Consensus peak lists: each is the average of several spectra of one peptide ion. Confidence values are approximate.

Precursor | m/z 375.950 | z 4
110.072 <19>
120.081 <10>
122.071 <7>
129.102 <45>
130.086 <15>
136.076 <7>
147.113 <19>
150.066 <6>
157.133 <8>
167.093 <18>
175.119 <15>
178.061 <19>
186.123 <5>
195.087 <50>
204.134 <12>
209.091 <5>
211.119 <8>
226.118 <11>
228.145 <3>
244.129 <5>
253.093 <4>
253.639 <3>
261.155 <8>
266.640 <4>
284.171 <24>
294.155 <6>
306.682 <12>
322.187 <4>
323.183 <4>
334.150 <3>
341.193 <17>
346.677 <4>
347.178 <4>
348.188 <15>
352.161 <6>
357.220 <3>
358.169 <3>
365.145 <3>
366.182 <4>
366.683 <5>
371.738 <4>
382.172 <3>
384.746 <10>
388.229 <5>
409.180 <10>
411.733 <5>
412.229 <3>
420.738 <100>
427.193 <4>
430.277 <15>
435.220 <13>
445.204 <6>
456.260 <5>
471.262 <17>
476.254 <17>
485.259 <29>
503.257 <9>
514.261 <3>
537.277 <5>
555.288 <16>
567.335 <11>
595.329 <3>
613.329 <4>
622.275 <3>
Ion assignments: 147.11 y1, 261.16 y2, 348.19 y3, 435.22 y4, 266.64 y5(2+), 228.15 b2, 456.26 b4, 306.68 b5(2+), 420.74 b7(2+), 485.26 b8(2+), 129.10 y1-H2O, 130.09 y1-NH3, 244.13 y2-NH3, 514.26 y5-H2O, 211.12 b2-NH3, 595.33 b5-NH3, 411.73 b7-H2O(2+), 412.23 b7-NH3(2+), 476.25 b8-H2O(2+)
Plausible peptides: {"ARLDRLDEPSSNK": "firm, 99%"}
Explained intensity: 43%
Bonds covered: 9 of 12
Protein match: 2-oxoglutarate dehydrogenase E1 component (sucA, P0AFG3)
Position in protein: 336-348
Protein's organism: Escherichia coli
Stretches of unproven order: A1-R2, L3-D4, L6-D7

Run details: This sample is of Escherichia coli origin. The experiment used HCD for fragmentation.